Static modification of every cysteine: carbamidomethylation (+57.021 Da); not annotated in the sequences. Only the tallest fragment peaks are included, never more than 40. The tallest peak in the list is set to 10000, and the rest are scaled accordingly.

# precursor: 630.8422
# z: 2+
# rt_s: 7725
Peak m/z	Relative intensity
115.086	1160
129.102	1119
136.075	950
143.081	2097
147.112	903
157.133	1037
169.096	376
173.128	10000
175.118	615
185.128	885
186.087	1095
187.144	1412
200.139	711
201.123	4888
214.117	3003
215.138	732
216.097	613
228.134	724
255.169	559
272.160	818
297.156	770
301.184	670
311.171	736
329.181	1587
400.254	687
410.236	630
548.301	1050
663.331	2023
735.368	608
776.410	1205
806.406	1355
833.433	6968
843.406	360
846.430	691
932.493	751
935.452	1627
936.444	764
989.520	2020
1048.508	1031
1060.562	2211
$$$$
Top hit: SIAGVGLDSSNLK (secure, 99%)
Bond coverage: 8 of 12 | Protein: Structural maintenance of chromosomes flexible hinge domain-containing protein 1 (SMCHD1, A6NHR9) | Position in protein: 1195-1207 | Measured neutral mass: 1259.670 Da | Order not fixed by the main ion series: S1-I2, S9-L12
Fragment assignments:
| m/z | ion |
|---|---|
| 173.128 | a2 |
| 833.433 | y8 |
| 201.123 | b2 |
| 1060.562 | y11 |
| 663.331 | y6 |
| 989.520 | y10 |
| 329.181 | b4 |
| 776.410 | y7 |
| 129.102 | y1-H2O |
| 548.301 | y5 |
| 157.133 | int IA-CO |
| 147.112 | y1 |
| 185.128 | int IA |
| 272.160 | b3 |
| 932.493 | y9 |
| 311.171 | b4-H2O |
| 228.134 | int NL |
| 200.139 | int NL-CO |
| 301.184 | a4 |
| 410.236 | b5-H2O |
Probable co-eluting peptide: AAALEACLDVTK, 2+, precursor 631.32. Ions: b2 143.081, b3 214.117, y6 735.368, y7 806.406, y8 935.452

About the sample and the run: Sampled organism(s): Homo sapiens. Conditions of this sample: strain: K562; treatment: none (nuclear proteome); extract: nuclear extract, FASP digest; method: label-free, SAX fractionation; fraction: SAX pH 11. The fragments were produced by HCD.